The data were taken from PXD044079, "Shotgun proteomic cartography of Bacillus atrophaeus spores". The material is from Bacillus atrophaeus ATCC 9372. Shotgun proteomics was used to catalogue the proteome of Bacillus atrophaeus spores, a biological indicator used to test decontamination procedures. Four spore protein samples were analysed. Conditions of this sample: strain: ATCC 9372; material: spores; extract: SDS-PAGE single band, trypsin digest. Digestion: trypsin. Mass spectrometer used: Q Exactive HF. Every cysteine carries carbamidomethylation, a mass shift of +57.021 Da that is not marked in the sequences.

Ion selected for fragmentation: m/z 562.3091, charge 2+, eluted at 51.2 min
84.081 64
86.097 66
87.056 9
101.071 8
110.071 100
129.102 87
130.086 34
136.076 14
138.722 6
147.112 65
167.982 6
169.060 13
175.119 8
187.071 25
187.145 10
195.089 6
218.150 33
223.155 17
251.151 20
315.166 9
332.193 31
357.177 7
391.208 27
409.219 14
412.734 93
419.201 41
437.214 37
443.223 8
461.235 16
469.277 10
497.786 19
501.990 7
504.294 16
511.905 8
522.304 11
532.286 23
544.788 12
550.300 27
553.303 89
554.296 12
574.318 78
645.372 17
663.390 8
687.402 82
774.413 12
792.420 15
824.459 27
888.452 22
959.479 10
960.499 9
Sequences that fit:
1. EGLHILENAK 99%
PTMs: none
Calculated monoisotopic mass: 1122.6033 Da
Matched intensity: 88%
Species: Bacillus atrophaeus
Observed mass: 1122.604 Da
Residues the ladder does not order: none
Matched peaks:
84.081: imm. K-NH3
86.097: imm. L/I
87.056: imm. N
110.071: imm. H
129.102: y1-H2O
130.086: y1-NH3
147.112: y1
169.060: b2-H2O
187.071: b2
218.150: y2
223.155: internal LH-CO
251.151: internal LH
315.166: y3-NH3
332.193: y3
357.177: internal LEN
409.219: a4
412.734: y7++
419.201: b4-H2O
437.214: b4
443.223: y4-H2O
461.235: y4
469.277: y8++
497.786: y9++
522.304: a5
532.286: b5-H2O
550.300: b5
553.303: precursor-H2O++
574.318: y5
645.372: b6-H2O
687.402: y6
774.413: b7-H2O
792.420: b7
824.459: y7
888.452: b8-H2O